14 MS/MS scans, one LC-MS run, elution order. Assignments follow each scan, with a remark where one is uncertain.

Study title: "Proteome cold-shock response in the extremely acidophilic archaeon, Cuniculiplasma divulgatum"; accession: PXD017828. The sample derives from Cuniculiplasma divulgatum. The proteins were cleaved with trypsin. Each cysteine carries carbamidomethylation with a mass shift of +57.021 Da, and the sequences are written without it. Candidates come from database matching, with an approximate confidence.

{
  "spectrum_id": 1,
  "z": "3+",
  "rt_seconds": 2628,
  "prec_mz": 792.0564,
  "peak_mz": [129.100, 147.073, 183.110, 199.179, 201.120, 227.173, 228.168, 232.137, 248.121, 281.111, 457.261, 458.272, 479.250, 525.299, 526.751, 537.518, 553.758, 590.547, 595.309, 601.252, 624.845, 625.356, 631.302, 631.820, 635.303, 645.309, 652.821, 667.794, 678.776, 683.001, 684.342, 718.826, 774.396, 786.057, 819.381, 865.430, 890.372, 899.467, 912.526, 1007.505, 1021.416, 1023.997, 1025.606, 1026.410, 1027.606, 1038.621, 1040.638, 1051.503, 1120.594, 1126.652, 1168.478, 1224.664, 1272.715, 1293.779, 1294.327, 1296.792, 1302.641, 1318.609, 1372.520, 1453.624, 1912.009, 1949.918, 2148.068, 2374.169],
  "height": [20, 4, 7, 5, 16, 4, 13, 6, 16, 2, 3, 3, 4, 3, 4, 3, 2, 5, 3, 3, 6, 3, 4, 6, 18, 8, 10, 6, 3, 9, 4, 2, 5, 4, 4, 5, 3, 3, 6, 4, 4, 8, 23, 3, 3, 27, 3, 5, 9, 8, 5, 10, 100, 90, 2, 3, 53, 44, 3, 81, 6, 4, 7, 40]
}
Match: EVVPGYAGGHVEKPTYQQVCR
ID confidence: low, 60%
Annotation: 201.120 (a2) | 683.001 (y18³⁺) | 786.057 (precursor-H2O³⁺) | 865.430 (y15²⁺) | 1023.997 (y18²⁺) | 1051.503 (y8) | 1949.918 (y17) | 2374.169 (precursor)

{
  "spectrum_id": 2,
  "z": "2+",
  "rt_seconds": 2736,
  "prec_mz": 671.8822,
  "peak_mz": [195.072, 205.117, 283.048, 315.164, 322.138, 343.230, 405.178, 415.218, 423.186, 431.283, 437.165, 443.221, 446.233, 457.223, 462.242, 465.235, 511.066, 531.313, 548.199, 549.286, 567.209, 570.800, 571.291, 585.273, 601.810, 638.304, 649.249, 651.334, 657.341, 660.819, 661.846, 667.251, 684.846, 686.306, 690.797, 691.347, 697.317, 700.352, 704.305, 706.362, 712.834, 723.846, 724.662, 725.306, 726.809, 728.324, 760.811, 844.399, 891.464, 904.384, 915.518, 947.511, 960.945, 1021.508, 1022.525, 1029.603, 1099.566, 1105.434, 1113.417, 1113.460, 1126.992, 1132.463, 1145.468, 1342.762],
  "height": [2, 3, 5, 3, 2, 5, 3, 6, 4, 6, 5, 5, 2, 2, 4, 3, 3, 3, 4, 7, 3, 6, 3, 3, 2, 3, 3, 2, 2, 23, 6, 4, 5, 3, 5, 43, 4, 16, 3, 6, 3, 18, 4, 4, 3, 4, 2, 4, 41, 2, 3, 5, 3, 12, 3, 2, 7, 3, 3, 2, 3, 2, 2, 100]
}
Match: AKDILEAASTPVK
ID confidence: high, 90%
Share of listed intensity explained: 4%
Backbone bonds with an ion: 5 of 12
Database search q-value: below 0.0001
Annotation: 315.164 (b3) | 343.230 (y3) | 531.313 (y5) | 549.286 (b11²⁺) | 915.518 (y9)

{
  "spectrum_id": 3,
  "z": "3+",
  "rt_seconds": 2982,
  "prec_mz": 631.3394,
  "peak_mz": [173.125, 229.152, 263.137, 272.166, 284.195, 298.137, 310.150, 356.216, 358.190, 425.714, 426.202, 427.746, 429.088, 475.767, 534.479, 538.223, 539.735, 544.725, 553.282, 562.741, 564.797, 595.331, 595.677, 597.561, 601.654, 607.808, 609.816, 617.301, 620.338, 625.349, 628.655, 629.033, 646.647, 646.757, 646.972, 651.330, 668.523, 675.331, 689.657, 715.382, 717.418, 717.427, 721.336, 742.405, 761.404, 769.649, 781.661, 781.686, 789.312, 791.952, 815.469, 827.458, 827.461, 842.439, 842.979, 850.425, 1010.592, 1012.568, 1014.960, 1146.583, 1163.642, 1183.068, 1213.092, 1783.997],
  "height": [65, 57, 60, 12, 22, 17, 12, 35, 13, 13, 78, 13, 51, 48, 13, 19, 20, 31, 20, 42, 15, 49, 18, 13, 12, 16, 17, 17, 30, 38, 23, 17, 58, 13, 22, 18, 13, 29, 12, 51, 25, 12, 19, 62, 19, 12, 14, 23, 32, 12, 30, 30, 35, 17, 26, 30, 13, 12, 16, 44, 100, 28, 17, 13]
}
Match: AHTVPFQVTGHVGSVTVR
ID confidence: high, 90%
Share of listed intensity explained: 11%
Backbone bonds with an ion: 6 of 17
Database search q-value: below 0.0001
From protein: Small ribosomal subunit protein uS5 (rps5, A0A1N5VYP7)
Annotation: 272.166 (y5-H2O²⁺) | 310.150 (b3) | 427.746 (y8²⁺) | 620.338 (y12²⁺) | 625.349 (precursor-H2O³⁺) | 717.427 (y7) | 742.405 (y14²⁺) | 791.952 (y15²⁺) | 1012.568 (y10)

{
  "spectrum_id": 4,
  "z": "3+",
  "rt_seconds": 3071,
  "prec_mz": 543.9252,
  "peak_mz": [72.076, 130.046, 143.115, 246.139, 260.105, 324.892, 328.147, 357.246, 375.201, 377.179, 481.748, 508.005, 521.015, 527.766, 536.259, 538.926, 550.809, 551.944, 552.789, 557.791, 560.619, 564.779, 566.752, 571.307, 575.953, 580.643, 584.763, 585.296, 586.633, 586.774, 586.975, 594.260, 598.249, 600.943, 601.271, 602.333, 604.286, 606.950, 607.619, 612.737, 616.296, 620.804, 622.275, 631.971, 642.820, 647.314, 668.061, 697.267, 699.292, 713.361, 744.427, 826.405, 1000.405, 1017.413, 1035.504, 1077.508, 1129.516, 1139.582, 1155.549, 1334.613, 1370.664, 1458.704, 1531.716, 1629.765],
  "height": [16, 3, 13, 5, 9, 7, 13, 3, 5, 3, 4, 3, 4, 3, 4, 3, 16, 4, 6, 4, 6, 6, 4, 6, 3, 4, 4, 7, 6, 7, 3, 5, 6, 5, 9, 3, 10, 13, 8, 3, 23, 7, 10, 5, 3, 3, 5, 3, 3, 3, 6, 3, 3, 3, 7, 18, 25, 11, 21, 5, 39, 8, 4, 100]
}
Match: VCPTHMDDLAETLK
ID confidence: low, 60%
Annotation: 260.105 (b2) | 586.774 (y10²⁺) | 1035.504 (y9) | 1155.549 (y10-NH3) | 1370.664 (y12) | 1629.765 (precursor)

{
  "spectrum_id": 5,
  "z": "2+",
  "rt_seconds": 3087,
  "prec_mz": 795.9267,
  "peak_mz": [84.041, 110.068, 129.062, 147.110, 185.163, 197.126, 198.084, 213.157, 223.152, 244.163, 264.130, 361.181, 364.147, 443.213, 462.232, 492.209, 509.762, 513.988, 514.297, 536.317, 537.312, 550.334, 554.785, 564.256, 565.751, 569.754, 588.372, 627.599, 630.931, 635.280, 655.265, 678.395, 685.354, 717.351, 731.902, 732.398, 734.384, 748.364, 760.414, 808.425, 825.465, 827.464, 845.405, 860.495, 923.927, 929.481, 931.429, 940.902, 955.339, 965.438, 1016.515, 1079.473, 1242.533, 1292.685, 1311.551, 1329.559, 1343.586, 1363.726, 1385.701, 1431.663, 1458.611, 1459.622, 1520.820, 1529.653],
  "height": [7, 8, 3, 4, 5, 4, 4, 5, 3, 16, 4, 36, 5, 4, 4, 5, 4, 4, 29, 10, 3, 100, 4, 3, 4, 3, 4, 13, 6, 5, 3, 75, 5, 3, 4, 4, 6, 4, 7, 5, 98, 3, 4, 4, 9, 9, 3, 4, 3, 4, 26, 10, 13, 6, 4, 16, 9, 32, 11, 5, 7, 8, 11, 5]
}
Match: AGVAAIHIEDQELPK
ID confidence: high, 90%
Share of listed intensity explained: 11%
Backbone bonds with an ion: 7 of 14
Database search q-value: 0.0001
Annotation: 147.110 (y1) | 244.163 (y2) | 554.785 (y9²⁺) | 731.902 (y13²⁺) | 732.398 (y13²⁺ 13C) | 760.414 (y14²⁺) | 1292.685 (y11) | 1363.726 (y12)

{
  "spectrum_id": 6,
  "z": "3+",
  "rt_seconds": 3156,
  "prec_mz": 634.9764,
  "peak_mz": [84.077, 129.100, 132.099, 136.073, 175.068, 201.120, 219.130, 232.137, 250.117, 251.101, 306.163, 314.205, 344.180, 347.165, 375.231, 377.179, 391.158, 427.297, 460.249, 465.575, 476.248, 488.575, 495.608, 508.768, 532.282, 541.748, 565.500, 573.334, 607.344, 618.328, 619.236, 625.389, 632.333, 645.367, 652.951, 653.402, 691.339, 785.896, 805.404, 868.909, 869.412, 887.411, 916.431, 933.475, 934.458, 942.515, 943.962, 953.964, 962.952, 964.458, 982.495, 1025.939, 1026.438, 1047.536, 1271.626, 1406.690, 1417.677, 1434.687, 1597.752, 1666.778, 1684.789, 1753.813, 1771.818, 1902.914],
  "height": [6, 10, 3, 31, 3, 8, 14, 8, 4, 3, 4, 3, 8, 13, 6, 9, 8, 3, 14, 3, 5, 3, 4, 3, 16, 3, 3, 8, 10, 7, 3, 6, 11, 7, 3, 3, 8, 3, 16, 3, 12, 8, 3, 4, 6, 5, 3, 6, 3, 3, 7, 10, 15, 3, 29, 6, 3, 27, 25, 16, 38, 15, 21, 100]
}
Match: KGLKPEPYNEDYYSSL
ID confidence: high, 90%
Share of listed intensity explained: 53%
Backbone bonds with an ion: 7 of 15
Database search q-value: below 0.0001
From protein: Elongation factor 2 (fusA, A0A1N5VJN9)
Annotation: 136.073 (imm Y) | 201.120 (y2-H2O) | 219.130 (y2) | 306.163 (y3) | 427.297 (b4) | 619.236 (internal-PYNED) | 653.402 (b6) | 1271.626 (b11) | 1406.690 (a12) | 1417.677 (b12-NH3) | 1434.687 (b12) | 1597.752 (b13) | 1666.778 (b14-H2O) | 1684.789 (b14) | 1753.813 (b15-H2O) | 1771.818 (b15) | 1902.914 (precursor)

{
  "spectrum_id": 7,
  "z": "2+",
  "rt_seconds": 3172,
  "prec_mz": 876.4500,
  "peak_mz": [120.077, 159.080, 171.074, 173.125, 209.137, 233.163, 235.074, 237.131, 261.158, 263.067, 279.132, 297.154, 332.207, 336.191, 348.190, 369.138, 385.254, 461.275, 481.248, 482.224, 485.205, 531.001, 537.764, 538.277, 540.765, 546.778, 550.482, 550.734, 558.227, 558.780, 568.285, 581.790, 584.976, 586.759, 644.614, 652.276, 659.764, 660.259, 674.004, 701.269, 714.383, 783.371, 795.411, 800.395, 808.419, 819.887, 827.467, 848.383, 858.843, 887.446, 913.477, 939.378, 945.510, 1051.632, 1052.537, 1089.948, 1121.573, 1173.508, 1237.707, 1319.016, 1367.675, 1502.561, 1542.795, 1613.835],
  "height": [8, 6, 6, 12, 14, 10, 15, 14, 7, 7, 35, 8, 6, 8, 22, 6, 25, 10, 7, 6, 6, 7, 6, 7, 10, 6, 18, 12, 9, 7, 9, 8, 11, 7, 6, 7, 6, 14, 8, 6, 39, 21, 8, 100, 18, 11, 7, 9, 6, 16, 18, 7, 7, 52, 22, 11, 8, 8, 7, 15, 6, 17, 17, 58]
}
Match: TDPNSGEPLTQNIPLR
ID confidence: low, 60%
Annotation: 385.254 (y3) | 701.269 (b7) | 1051.632 (y9) | 1237.707 (y11)

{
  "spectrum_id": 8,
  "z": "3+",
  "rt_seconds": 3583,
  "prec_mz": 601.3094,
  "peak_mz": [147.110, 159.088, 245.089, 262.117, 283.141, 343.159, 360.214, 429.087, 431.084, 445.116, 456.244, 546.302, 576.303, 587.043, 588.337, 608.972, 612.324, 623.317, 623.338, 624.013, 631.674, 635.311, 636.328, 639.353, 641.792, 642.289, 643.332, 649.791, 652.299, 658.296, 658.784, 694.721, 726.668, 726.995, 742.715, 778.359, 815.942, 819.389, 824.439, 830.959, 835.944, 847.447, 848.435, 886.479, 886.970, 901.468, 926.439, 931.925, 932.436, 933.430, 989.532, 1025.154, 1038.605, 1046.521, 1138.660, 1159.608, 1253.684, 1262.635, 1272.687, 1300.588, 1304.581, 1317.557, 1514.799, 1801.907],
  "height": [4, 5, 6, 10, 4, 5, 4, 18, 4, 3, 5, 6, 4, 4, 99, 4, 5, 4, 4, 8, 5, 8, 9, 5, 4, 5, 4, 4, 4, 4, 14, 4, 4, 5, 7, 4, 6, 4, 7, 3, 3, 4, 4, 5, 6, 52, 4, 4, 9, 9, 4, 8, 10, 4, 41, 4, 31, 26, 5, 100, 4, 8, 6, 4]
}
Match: ESEAILIINGGENSLDK
ID confidence: high, 90%
Share of listed intensity explained: 13%
Backbone bonds with an ion: 7 of 16
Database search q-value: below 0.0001
Annotation: 147.110 (y1) | 576.303 (y5) | 643.332 (b6) | 819.389 (y8) | 901.468 (precursor²⁺) | 933.430 (y9) | 1046.521 (y10) | 1159.608 (y11) | 1272.687 (y12)

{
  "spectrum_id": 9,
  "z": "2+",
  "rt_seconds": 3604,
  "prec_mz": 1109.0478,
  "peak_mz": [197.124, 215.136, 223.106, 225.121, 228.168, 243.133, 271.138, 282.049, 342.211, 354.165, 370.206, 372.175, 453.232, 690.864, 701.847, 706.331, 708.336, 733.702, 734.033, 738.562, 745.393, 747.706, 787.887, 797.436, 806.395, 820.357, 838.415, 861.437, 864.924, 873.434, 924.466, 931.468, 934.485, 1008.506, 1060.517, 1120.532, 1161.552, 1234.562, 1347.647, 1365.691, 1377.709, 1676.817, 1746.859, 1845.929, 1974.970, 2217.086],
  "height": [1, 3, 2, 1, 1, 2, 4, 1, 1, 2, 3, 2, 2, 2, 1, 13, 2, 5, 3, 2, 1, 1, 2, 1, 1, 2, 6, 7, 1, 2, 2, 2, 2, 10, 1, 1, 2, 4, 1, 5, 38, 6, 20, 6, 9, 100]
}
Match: ELEVATNLLNSDEKDLEER
ID confidence: high, 90%
Share of listed intensity explained: 54%
Backbone bonds with an ion: 7 of 18
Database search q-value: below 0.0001
From protein: Transcription elongation factor Spt5 (CPM_0190, A0A1N5SGR9)
Annotation: 243.133 (b2) | 354.165 (b3-H2O) | 372.175 (b3) | 787.887 (y13²⁺) | 838.415 (y14²⁺) | 864.924 (y15-H2O²⁺) | 1234.562 (y10) | 1347.647 (y11) | 1746.859 (y15) | 1845.929 (y16) | 1974.970 (y17) | 2217.086 (precursor)

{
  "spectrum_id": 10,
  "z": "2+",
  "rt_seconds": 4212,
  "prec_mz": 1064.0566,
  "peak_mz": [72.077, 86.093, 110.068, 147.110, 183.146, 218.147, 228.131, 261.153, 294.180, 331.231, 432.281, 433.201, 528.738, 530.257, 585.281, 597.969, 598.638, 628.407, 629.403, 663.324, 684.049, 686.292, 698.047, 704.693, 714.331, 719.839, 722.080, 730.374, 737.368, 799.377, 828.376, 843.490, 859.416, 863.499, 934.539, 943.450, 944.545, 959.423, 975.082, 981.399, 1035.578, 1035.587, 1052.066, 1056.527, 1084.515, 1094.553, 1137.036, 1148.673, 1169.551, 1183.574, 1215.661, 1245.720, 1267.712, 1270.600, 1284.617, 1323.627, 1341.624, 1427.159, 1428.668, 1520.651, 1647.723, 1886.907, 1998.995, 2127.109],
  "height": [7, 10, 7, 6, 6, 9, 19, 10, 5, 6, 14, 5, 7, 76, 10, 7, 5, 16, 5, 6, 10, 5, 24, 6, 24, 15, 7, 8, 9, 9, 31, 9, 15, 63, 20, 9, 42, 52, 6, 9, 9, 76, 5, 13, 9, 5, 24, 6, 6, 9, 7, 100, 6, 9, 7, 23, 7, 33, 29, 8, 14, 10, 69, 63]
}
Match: QANEWGLLDGVTTNPSLIAK
ID confidence: high, 90%
Share of listed intensity explained: 17%
Backbone bonds with an ion: 10 of 19
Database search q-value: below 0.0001
From protein: Probable transaldolase (CPM_0838, A0A1R4A6U0)
Annotation: 147.110 (y1) | 218.147 (y2) | 331.231 (y3) | 628.407 (y6) | 686.292 (b6) | 799.377 (b7) | 843.490 (y8) | 944.545 (y9) | 1084.515 (b10) | 1183.574 (b11) | 1215.661 (y12) | 1284.617 (b12) | 2127.109 (precursor)

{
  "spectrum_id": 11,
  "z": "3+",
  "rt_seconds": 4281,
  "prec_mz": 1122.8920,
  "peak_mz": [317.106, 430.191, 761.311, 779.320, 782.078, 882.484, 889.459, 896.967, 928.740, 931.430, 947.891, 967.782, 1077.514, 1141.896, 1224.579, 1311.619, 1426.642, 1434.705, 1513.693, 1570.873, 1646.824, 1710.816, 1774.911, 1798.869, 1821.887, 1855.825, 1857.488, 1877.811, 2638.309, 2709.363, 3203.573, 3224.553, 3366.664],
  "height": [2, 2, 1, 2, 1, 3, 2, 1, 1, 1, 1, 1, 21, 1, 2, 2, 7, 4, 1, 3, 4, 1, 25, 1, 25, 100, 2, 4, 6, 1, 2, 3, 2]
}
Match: GLESISAAPSLGGVESLATLPIDTSHGSVSQDDR
ID confidence: low, 60%
Annotation: 1513.693 (y14) | 1646.824 (y33-NH3²⁺) | 1710.816 (y16-NH3) | 1798.869 (y17) | 2638.309 (y26) | 2709.363 (y27) | 3366.664 (precursor)

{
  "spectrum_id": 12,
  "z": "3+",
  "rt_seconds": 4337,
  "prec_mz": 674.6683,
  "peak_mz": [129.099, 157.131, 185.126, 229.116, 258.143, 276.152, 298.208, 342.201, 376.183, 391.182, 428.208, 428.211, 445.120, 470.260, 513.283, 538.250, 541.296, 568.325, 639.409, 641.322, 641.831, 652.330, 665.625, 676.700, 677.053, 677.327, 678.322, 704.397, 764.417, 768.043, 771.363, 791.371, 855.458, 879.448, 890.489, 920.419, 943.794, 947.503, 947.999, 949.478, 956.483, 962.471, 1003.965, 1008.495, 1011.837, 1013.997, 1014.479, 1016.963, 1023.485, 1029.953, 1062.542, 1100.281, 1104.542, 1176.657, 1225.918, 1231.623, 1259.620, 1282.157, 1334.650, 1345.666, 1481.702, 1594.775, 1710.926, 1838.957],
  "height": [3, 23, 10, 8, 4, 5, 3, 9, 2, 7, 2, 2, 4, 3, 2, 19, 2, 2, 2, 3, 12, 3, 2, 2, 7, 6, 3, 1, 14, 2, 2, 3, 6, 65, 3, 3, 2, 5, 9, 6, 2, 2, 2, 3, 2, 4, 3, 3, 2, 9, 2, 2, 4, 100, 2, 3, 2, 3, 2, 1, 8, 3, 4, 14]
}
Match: AGADIIFTEALENPEEFR
ID confidence: high, 90%
Share of listed intensity explained: 8%
Backbone bonds with an ion: 6 of 17
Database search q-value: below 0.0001
From protein: Methylisocitrate lyase (CSP5_1500, A0A1N5VT47)
Annotation: 428.211 (b5) | 541.296 (b6) | 677.327 (y5) | 791.371 (y6) | 920.419 (y7) | 1104.542 (y9) | 1231.623 (b12) | 1345.666 (b13) | 1481.702 (y12) | 1594.775 (y13)

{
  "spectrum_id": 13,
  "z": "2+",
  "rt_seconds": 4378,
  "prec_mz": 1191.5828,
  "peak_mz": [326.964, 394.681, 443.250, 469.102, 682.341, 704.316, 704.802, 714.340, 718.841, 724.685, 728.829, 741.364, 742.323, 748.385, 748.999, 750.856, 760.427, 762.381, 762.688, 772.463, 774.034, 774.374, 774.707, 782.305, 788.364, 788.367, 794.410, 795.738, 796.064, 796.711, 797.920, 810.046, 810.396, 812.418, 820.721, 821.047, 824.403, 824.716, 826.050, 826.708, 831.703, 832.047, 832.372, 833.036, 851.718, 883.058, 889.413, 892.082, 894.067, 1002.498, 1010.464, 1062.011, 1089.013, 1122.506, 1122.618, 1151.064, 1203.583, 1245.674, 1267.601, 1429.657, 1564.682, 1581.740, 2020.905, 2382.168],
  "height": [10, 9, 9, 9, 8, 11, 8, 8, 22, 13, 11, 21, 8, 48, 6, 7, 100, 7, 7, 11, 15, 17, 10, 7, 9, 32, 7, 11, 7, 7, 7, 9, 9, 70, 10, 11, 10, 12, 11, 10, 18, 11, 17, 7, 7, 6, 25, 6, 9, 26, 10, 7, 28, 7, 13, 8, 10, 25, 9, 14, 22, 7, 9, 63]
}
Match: VQSNYVSLFNDIITPGECPTK
ID confidence: low, 60%
Annotation: 788.364 (y7) | 889.413 (y8) | 1002.498 (y9) | 1267.601 (b11) | 2020.905 (b18-NH3) | 2382.168 (precursor)

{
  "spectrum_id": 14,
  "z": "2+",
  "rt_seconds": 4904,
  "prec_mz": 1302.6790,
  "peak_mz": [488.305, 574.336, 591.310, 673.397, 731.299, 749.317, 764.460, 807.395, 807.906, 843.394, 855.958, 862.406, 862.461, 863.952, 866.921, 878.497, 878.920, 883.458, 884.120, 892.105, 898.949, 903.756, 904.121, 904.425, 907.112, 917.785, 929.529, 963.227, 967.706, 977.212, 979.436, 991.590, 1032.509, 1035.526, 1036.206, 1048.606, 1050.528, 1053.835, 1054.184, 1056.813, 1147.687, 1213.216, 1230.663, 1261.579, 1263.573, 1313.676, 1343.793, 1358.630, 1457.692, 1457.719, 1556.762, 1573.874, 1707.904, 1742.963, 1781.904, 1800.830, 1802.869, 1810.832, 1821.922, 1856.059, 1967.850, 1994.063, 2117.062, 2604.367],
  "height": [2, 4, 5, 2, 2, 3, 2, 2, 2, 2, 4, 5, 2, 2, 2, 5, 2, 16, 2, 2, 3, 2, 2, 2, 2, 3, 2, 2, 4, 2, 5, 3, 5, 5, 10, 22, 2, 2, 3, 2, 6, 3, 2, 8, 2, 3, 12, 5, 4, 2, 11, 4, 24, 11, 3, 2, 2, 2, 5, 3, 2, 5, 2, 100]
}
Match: SGMGESTVIGLGGDPVVGLNYIDILK
ID confidence: high, 90%
Share of listed intensity explained: 57%
Backbone bonds with an ion: 12 of 25
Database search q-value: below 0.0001
From protein: Succinate--CoA ligase [ADP-forming] subunit alpha (sucD, A0A1N5VFX6)
Annotation: 488.305 (y4) | 731.299 (b8-H2O) | 749.317 (b8) | 764.460 (y6) | 862.406 (b9) | 878.497 (y7) | 991.590 (y8) | 1032.509 (b11) | 1048.606 (y9) | 1147.687 (y10) | 1230.663 (y24²⁺) | 1261.579 (b14) | 1343.793 (y12) | 1358.630 (b15) | 1457.692 (b16) | 1556.762 (b17) | 1742.963 (y17) | 1856.059 (y18) | 2117.062 (b22) | 2604.367 (precursor)